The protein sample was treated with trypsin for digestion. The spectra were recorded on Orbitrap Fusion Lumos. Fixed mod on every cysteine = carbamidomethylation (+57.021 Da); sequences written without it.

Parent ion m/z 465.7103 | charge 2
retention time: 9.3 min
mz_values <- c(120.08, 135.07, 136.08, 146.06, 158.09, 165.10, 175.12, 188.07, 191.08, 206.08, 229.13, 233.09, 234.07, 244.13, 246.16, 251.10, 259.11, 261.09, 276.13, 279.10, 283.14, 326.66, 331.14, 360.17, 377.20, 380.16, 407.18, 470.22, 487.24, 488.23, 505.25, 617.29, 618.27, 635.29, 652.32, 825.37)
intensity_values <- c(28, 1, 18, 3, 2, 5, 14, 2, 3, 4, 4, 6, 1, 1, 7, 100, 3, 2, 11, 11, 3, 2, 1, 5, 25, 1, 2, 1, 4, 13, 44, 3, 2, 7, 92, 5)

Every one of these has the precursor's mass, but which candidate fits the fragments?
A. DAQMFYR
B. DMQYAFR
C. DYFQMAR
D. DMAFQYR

DYFQMAR, labeled C.

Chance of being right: 99%
Peak identities: 175.12 (y(1)); 246.16 (y(2)); 377.20 (y(3)); 505.25 (y(4)); 652.32 (y(5)); 326.66 (y(5)²⁺); 279.10 (b(2)); 158.09 (y(1)-NH3); 229.13 (y(2)-NH3); 360.17 (y(3)-NH3); 487.24 (y(4)-H2O); 488.23 (y(4)-NH3); 635.29 (y(5)-NH3); 261.09 (b(2)-H2O); 251.10 (a(2)); 276.13 (internal FQ); 331.14 (internal QMA); 407.18 (internal FQM); 120.08 (imm F); 136.08 (imm Y)